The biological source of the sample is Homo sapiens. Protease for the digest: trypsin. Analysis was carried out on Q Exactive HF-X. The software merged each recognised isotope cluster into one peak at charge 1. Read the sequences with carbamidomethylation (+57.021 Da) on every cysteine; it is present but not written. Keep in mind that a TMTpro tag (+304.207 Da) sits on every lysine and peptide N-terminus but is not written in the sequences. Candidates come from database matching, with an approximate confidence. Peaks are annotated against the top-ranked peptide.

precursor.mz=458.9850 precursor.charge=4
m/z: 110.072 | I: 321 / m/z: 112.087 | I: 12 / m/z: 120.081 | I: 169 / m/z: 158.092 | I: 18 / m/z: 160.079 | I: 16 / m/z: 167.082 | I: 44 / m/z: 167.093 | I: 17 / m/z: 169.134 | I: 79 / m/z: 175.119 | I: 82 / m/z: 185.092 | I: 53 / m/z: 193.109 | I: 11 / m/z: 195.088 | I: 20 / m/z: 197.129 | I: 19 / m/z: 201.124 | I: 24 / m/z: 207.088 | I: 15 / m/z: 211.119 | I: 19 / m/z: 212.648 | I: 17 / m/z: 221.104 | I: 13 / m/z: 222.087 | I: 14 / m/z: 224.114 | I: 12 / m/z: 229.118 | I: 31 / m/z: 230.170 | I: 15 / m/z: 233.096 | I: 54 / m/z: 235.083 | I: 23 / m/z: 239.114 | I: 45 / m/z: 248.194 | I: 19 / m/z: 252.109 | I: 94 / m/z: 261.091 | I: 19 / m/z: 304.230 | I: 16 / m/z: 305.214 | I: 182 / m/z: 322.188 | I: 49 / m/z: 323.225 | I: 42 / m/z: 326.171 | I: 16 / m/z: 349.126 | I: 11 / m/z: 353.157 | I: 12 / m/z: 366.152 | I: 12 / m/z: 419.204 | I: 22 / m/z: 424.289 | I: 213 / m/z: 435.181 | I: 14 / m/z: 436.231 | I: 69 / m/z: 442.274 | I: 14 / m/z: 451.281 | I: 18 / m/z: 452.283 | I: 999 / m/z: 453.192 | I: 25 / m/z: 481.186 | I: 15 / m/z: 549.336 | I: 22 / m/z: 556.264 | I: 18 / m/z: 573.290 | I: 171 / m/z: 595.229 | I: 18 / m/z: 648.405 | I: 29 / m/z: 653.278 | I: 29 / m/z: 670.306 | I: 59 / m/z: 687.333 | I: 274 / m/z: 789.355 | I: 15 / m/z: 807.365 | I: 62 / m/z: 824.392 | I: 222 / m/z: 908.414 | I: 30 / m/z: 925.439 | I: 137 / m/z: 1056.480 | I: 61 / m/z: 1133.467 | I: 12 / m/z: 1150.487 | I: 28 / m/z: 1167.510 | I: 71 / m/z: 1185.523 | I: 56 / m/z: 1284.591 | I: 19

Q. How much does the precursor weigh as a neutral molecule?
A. That works out to 1831.911 Da: (m/z − 1.00728) × 4.

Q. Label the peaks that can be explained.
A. imm H at 110.072; imm R-NH3 at 112.087; imm F at 120.081; y(1)-NH3 at 158.092; int PV-CO at 169.134; y(1) at 175.119; int PV at 197.129; int VE-CO at 201.124; int TH-CO at 211.119; int TH-H2O at 221.104; int HN-CO at 224.114; int VE at 229.118; int MT at 233.096; int TH at 239.114; int HN at 252.109; int EM at 261.091; tag ion at 305.214; y(2) at 322.188; int PVE at 326.171; int THN at 353.157; int NHN at 366.152; y(3)-NH3 at 419.204; a(1) at 424.289; y(3) at 436.231; b(1) at 452.283; b(2) at 549.336; y(4)-NH3 at 556.264; y(4) at 573.290; b(3) at 648.405; y(5)-NH3 at 670.306; y(5) at 687.333; y(6)-NH3 at 807.365; y(6) at 824.392; y(7)-NH3 at 908.414; y(7) at 925.439; y(8) at 1056.480; y(9)-H2O at 1167.510; y(9) at 1185.523; y(10) at 1284.591

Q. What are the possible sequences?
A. {"FPVEMTHNHNFR": "secure, 99%"}

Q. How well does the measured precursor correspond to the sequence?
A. Error -0.2 ppm vs. calculated m/z 458.9851.

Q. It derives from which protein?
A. Heparin cofactor 2 (SERPIND1, P05546), residues 303 to 314.